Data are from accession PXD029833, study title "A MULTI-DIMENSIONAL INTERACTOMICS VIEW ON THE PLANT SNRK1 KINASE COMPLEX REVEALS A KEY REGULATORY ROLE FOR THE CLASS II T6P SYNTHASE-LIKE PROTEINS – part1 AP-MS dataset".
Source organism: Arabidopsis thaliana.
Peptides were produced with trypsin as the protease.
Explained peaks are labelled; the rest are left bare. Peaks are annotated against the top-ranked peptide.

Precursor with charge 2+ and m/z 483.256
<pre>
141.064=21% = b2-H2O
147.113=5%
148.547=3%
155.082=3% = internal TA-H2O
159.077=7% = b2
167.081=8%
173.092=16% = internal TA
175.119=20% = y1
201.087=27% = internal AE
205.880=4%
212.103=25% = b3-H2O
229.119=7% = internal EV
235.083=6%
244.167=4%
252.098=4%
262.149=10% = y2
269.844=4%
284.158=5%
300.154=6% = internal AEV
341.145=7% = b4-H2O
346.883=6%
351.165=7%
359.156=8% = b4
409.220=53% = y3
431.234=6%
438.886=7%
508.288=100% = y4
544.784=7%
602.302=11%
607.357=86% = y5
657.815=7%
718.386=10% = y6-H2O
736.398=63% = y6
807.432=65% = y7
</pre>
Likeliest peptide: GTAEVVFSR (high)
Modifications: none; Molecular formula: C42H68N12O14; Calculated monoisotopic mass: 964.4978 Da; Bond coverage: 7 of 8; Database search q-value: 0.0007; Precursor neutral mass: 964.497 Da